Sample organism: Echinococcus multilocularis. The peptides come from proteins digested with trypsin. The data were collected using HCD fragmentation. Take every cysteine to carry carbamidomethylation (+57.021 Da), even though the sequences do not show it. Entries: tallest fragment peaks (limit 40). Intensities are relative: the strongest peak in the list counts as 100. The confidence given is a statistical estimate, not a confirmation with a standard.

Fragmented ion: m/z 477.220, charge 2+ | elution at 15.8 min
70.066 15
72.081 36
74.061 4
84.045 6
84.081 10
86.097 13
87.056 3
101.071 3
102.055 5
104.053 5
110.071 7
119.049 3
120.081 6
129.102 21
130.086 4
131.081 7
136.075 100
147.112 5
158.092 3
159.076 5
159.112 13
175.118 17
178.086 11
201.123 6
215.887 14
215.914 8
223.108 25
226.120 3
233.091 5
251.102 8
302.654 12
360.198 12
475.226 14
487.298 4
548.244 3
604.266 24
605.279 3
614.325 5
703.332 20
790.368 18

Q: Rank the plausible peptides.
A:
  YSVEDNAR (0.99)

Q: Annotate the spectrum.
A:
136.075 → immonium Y
72.081 → immonium V
223.108 → a2
604.266 → y5
703.332 → y6
790.368 → y7
175.118 → y1
475.226 → y4
360.198 → y3
251.102 → b2
84.045 → immonium E-H2O
102.055 → immonium E
233.091 → b2-H2O
87.056 → immonium N
158.092 → y1-NH3